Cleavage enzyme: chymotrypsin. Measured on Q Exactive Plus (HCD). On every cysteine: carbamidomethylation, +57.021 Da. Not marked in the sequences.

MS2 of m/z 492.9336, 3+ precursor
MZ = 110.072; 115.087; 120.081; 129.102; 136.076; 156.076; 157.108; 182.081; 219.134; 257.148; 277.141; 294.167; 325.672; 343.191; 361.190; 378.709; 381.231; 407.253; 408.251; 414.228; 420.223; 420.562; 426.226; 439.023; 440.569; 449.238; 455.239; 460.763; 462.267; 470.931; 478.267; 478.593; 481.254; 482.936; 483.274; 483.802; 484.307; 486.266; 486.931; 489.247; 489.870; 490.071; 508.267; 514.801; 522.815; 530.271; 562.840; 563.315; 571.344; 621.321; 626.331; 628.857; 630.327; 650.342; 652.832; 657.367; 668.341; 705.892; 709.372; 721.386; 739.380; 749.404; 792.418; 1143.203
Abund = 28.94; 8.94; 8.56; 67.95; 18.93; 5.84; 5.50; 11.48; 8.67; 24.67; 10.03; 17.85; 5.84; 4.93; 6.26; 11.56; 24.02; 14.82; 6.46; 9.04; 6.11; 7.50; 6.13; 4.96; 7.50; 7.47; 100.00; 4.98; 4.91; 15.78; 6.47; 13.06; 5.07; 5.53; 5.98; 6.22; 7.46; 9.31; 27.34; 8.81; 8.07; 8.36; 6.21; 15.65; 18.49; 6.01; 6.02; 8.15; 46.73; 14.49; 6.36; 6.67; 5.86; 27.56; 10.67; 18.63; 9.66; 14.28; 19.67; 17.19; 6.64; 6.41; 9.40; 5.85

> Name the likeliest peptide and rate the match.
1. RRAEATAASTSRSL - very strong

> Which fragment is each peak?
650.342 [y6] | 486.931 [p-H2O(3+)] | 257.148 [b4(2+)] | 721.386 [y7] | 621.321 [b12-NH3(2+)] | 378.709 [b7(2+)] | 668.341 [b6-NH3] | 792.418 [y8] | 414.228 [b8(2+)] | 219.134 [y2] | 563.315 [y5] | 739.380 [b7-NH3] | 361.190 [y7(2+)] | 508.267 [b10(2+)] | 325.672 [y6(2+)] | 157.108 [b2(2+)] | 343.191 [b6(2+)] | 462.267 [y4]